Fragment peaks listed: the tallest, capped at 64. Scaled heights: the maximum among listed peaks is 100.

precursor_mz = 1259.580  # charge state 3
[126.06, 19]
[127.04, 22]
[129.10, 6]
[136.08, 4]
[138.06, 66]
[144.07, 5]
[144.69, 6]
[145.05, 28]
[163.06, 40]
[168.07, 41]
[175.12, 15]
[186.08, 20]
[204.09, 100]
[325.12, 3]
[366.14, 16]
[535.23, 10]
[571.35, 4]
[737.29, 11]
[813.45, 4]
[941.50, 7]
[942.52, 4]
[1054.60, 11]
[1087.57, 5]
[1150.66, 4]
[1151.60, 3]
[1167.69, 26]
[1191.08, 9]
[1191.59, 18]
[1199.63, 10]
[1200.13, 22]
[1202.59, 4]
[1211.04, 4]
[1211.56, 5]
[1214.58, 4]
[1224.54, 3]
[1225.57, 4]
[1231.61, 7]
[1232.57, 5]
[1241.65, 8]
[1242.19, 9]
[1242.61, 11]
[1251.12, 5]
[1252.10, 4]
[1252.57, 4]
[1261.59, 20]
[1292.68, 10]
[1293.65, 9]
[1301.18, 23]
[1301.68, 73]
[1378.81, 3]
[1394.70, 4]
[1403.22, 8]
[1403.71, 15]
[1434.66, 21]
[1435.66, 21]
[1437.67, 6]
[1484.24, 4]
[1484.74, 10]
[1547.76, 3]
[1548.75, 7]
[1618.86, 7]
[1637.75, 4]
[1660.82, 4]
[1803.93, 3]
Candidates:
1) KIESINQQLLPLGN(HexNAc2Hex6)ISDNMDR 0.90
Formula: C153H258N32O75S | Calculated mass: 3775.7079 Da | Cleavages seen: 8 of 20 | Stretches of unproven order: K1-I5, N6-Q7, P11-I15, S16-D17, N18-D20
Annotated peaks: 138.06 ox HexNAc fragment | 144.07 ox HexNAc fragment | 168.07 ox HexNAc-2H2O | 175.12 y1 | 186.08 ox HexNAc-H2O | 204.09 ox HexNAc | 366.14 ox HexHexNAc | 535.23 y4 | 571.35 b5 | 737.29 y6 | 813.45 b7 | 941.50 b8 | 1054.60 b9 | 1150.66 b10-NH3 | 1167.69 b10 | 1199.63 Y0++ | 1200.13 Y0++ M+1 | 1301.18 Y1++

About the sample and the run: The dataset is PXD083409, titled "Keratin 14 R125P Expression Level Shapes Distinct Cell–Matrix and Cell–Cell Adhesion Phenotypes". Sample source (organism): Homo sapiens. The digestion used trypsin. What were the spectra measured on? Q Exactive HF.